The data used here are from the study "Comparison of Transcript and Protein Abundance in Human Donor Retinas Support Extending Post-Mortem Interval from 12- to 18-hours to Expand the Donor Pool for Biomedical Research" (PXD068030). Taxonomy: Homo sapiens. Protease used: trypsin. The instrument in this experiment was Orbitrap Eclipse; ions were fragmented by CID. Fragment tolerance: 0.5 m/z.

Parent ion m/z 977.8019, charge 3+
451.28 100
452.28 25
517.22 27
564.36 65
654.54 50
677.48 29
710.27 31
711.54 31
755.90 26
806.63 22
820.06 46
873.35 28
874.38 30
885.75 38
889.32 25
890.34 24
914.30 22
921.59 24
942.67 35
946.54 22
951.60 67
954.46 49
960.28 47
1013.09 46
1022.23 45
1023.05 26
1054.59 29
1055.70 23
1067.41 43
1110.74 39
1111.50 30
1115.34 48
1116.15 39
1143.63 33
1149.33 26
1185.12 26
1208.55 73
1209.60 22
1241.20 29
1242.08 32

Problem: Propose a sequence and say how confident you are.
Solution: (ac)-MTGNAGEWC(cam)LMESDPGVFTELIK(tmtpro)
Reliability: 0.99
Other possibilities: none close

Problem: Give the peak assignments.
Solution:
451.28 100 y1
452.28 25 y1 13C
517.22 27 b5
564.36 65 y2
654.54 50 y9++
677.48 29 y3
710.27 31 n/a
711.54 31 n/a
755.90 26 n/a
806.63 22 y4
820.06 46 y12++
873.35 28 n/a
874.38 30 n/a
885.75 38 y13++
889.32 25 b8
890.34 24 n/a
914.30 22 n/a
921.59 24 n/a
942.67 35 n/a
946.54 22 n/a
951.60 67 n/a
954.46 49 n/a
960.28 47 n/a
1013.09 46 b18++
1022.23 45 y15++
1023.05 26 n/a
1054.59 29 y6
1055.70 23 y6 13C
1067.41 43 n/a
1110.74 39 n/a
1111.50 30 n/a
1115.34 48 y16++
1116.15 39 n/a
1143.63 33 n/a
1149.33 26 n/a
1185.12 26 n/a
1208.55 73 y18++
1209.60 22 n/a
1241.20 29 b22++
1242.08 32 n/a

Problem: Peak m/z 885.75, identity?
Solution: m/z 885.75, ion y13++, the last 13 residues (MESDPGVFTELIK), charge 2+.

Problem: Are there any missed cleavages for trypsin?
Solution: The peptide contains none.

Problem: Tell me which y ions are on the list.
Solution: y1, y2, y3, y4, y6, y9, y12, y13, y15, y16 and y18.